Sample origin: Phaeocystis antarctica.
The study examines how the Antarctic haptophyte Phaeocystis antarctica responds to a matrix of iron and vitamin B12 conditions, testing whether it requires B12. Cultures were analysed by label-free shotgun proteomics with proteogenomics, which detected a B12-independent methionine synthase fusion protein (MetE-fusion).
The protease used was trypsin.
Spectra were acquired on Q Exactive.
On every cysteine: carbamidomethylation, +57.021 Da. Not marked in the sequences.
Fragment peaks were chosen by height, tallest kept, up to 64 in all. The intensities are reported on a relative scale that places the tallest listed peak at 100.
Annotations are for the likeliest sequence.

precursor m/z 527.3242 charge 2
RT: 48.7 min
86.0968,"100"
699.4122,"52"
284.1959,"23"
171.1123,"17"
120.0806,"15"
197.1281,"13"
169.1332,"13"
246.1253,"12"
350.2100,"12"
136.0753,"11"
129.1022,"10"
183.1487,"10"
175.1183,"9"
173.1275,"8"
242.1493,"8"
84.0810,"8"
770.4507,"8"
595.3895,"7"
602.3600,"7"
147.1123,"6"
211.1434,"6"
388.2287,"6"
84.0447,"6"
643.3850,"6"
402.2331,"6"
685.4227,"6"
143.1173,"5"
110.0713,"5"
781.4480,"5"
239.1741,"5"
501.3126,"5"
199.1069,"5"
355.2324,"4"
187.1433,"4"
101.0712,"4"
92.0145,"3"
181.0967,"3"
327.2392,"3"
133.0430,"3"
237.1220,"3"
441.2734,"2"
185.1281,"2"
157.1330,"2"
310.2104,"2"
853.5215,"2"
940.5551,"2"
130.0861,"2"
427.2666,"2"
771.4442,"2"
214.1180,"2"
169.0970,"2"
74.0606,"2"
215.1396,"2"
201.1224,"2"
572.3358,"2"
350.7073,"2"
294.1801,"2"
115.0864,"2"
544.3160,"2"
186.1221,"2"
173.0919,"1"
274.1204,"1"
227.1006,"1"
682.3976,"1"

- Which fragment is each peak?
  m/z 175.1183: y1 +R
m/z 388.2287: y4 +AAA
m/z 501.3126: y5 +I
m/z 602.3600: y6 +T
m/z 699.4122: y7 +P
m/z 350.2100: y7 2+
m/z 770.4507: y8 +A
m/z 940.5551: y10 +GL
m/z 171.1123: b2 +LG
m/z 284.1959: b3 +L
m/z 355.2324: b4 +A
m/z 143.1173: a2
m/z 327.2392: a4
m/z 157.1330: int LA-CO
m/z 169.0970: int AP
m/z 181.0967: int PT-H2O
m/z 185.1281: int LA
m/z 187.1433: int TI-CO
m/z 197.1281: int TI-H2O
m/z 199.1069: int PT
m/z 214.1180: int AAA
m/z 215.1396: int TI
m/z 242.1493: int GLA
m/z 74.0606: Imm-T
m/z 86.0968: Imm-L/I

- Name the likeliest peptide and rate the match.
  LGLAPTIAAAR (99%)

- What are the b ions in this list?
  b2, b3 and b4.

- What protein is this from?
  Ribosomal protein S4 (rps4, G9FIC9), residues 99 to 109.

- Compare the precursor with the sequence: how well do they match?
  The theoretical m/z is 527.3244, which gives an error of -0.4 ppm.